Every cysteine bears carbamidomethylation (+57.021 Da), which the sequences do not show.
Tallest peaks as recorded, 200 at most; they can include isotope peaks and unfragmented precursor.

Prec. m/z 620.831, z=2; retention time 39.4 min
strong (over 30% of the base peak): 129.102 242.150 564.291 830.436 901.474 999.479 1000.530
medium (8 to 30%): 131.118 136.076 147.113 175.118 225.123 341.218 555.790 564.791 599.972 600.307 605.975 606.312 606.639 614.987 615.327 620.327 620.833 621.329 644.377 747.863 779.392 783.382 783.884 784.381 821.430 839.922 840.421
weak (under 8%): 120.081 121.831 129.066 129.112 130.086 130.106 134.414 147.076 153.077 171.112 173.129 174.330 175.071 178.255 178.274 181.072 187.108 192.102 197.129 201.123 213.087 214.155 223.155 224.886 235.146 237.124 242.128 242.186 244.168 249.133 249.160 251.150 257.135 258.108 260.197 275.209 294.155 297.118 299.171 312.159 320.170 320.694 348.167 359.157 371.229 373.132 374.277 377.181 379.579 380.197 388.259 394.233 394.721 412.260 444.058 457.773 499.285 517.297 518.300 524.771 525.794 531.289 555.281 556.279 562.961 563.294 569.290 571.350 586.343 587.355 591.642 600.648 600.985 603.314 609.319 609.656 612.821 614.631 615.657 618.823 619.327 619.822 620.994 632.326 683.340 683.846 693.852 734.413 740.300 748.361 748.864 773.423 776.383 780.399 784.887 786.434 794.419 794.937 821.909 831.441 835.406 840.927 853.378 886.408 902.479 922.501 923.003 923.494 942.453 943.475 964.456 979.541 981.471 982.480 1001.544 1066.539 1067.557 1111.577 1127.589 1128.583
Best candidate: IKGYFDEQLK, near certain
Modifications: none
Chemical formula: C58H89N13O17
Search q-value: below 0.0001
From protein: Large ribosomal subunit protein mL49 (Mrpl49, Q9CQ40)
Protein's organism: Mus musculus
Observed mass: 1239.647 Da
Peak labels: Imm-F at 120.081 | y1-H2O at 129.102 | y1-NH3 at 130.086 | y1-H2O M+1 at 130.106 | Imm-Y at 136.076 | y1 at 147.113 | b2 at 242.186 | y2 at 260.197 | y3-NH3 at 371.229 | y3 at 388.259 | y4-H2O at 499.285 | y4 at 517.297 | y4 M+1 at 518.300 | y9-H2O²⁺ at 555.281 | y9²⁺ at 564.291 | y9²⁺ M+1 at 564.791 | parent²⁺ at 620.833 | parent²⁺ M+1 at 621.329 | y5 at 632.326 | y6 at 779.392 | y6 M+1 at 780.399 | b7-H2O at 835.406 | y7 at 942.453 | b8 at 981.471 | b8 M+1 at 982.480 | y8 at 999.479
Probably co-isolated: LQVAGEITTGPR, charge 2, m/z 621.34; its peaks: y1 at 175.118 | b2 at 242.150 | b3 at 341.218 | y5 at 531.289 | y6 at 644.377 | y8 at 830.436 | y9 at 901.474

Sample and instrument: Organism of origin: Mus musculus. Conditions of this sample: material: kidney; time: adult; extract: 80S ribosome (monosome) proteins. Digest: trypsin. Setup: Orbitrap Fusion Lumos, HCD.